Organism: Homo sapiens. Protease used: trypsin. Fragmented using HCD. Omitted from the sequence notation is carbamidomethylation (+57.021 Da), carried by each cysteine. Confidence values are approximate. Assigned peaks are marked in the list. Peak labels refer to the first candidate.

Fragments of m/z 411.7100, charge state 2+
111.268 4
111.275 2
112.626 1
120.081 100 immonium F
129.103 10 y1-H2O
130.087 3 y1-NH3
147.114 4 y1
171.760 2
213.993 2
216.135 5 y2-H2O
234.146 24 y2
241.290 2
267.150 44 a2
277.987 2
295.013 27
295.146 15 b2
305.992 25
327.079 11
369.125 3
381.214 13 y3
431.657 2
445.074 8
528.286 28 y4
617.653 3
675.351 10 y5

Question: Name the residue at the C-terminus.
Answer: K = lysine.

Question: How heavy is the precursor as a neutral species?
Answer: 821.405 Da, obtained as 2 × (m/z − 1.00728).

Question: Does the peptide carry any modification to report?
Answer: No reportable modification.

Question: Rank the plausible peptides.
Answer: FFFFSK
Match confidence: 0.90

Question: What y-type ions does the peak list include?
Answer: y1, y2, y3, y4 and y5.

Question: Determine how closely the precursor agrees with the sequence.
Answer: -7.0 ppm, based on a calculated m/z of 411.7129.

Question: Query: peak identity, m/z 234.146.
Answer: For m/z 234.146, the assignment is y2: the last 2 residues (SK), charge 1+.

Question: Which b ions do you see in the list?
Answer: b2.